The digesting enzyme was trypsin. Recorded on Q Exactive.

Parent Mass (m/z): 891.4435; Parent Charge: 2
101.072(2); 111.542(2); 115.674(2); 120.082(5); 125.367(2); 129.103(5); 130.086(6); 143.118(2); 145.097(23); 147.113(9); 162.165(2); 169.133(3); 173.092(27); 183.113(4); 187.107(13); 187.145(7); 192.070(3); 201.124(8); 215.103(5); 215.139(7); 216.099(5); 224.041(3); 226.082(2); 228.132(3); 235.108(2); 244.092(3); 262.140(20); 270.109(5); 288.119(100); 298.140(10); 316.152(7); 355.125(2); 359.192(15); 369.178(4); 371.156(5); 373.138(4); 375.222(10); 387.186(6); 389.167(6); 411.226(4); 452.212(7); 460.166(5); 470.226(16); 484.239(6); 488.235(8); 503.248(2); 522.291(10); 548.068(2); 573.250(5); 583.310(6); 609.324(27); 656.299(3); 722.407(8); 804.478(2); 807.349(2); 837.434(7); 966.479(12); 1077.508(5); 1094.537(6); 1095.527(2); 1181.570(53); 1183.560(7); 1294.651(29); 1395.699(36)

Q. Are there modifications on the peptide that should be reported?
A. No, none to report.

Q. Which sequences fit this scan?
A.
- TADVTLSQEDISFIDK (confident, 99%)

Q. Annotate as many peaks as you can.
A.
147.113,y1
262.140,y2
375.222,y3
522.291,y4
609.324,y5
722.407,y6
837.434,y7
966.479,y8
1094.537,y9
1181.570,y10
1294.651,y11
1395.699,y12
173.092,b2
288.119,b3
387.186,b4
488.235,b5
129.103,y1-H2O
130.086,y1-NH3
1077.508,y9-NH3
270.109,b3-H2O
369.178,b4-H2O
470.226,b5-H2O
583.310,b6-H2O
145.097,a2
359.192,a4
183.113,int VT-H2O
187.107,int DV-CO
187.145,int TL-CO
201.124,int VT
215.103,int DV
215.139,int TL
216.099,int SQ
235.108,int SF
298.140,int DVT-H2O
316.152,int DVT
355.125,int QED-H2O
373.138,int QED
460.166,int SQED
101.072,Imm-Q
120.082,Imm-F

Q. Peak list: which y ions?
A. y1, y2, y3, y4, y5, y6, y7, y8, y9, y10, y11 and y12.

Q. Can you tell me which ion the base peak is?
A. The signal at m/z 288.119 corresponds to b3, namely the first 3 residues (TAD), charge 1+.